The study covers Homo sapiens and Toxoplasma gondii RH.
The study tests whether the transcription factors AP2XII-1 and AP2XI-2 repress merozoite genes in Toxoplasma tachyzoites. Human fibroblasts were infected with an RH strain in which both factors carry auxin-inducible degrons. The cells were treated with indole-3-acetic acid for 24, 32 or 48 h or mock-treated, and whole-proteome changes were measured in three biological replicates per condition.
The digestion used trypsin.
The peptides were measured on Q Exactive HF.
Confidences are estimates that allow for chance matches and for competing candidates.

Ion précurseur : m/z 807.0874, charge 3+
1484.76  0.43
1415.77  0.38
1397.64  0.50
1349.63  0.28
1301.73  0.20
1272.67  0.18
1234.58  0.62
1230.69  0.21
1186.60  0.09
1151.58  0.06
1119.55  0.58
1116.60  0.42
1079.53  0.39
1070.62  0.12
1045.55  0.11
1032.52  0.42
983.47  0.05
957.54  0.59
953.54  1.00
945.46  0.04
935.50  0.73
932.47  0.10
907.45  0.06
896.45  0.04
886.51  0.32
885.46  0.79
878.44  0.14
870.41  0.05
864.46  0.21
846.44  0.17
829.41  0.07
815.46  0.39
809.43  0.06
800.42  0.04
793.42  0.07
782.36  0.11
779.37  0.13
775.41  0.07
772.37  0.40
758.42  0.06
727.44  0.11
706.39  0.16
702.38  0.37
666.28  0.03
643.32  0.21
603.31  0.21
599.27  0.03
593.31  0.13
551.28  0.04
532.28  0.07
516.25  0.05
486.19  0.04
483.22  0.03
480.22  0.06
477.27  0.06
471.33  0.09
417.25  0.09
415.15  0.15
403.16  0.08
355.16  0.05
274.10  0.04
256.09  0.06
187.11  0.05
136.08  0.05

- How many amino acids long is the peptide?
  It has 24 residues.

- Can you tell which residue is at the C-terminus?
  Arginine, symbol R.

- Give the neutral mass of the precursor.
  2418.240 Da, the result of (m/z minus 1.00728) times 3.

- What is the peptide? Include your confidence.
  AHGDVLLSAAPDSDLAALVADLER (0.99)

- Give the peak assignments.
  internal-AAPD (355.16); internal-PDSD (415.15); y3 (417.25); b5 (480.22); y4 (532.28); b6 (593.31); internal-PDSDLA (599.27); y5 (603.31); y6 (702.38); b7 (706.39); b8-H2O (775.41); b8 (793.42); y7 (815.46); b9-H2O (846.44); b9 (864.46); y8 (886.51); b10 (935.50); y9 (957.54); y10 (1070.62); y12 (1272.67); b14 (1349.63); y14 (1484.76)

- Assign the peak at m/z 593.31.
  Ion b6 is the peak at m/z 593.31: the first 6 residues (AHGDVL), charge 1+.